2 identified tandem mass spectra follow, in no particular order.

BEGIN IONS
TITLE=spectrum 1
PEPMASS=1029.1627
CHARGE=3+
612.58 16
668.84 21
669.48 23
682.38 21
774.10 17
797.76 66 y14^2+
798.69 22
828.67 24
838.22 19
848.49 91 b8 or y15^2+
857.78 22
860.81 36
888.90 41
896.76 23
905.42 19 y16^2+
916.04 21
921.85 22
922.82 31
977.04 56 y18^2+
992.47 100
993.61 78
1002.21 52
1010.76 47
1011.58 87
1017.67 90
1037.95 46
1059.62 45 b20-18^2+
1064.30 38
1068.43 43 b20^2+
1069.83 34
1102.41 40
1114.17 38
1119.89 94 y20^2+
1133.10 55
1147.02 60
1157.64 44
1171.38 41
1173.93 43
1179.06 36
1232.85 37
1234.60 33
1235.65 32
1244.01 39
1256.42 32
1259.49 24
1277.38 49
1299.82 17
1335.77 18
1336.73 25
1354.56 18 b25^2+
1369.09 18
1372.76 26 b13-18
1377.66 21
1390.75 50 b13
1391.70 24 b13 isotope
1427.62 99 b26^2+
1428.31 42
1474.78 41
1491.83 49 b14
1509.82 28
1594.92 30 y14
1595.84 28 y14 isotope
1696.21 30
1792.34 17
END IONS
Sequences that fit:
#1 SGFQSNNLWVGSLTPETTESDLTELFGR: 90%
Peptide ends: one end was not made by the enzyme

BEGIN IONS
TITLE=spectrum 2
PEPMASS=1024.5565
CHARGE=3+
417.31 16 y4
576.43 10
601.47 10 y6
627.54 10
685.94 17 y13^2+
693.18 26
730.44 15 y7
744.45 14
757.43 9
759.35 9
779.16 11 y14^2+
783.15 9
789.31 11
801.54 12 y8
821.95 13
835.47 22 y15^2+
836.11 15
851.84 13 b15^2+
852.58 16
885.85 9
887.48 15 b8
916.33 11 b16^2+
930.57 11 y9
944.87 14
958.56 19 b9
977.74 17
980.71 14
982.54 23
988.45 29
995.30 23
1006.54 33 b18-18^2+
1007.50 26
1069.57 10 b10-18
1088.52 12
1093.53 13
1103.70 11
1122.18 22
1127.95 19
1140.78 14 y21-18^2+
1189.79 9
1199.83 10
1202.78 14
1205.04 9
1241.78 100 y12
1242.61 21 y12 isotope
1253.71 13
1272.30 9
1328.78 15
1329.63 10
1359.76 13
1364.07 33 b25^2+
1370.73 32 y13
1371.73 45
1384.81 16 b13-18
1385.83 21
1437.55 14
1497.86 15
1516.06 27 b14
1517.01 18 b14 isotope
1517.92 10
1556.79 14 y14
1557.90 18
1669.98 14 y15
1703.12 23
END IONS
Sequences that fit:
#1 PYIVTSLLAETTLLWEPTLEAEALAAQK: 90%
Peptide ends: one end was not made by the enzyme

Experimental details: organism=Arabidopsis thaliana. Proteolytic enzyme: trypsin. The data come from LTQ Orbitrap Velos. Fragment masses are of low resolution, good to about 0.5 m/z.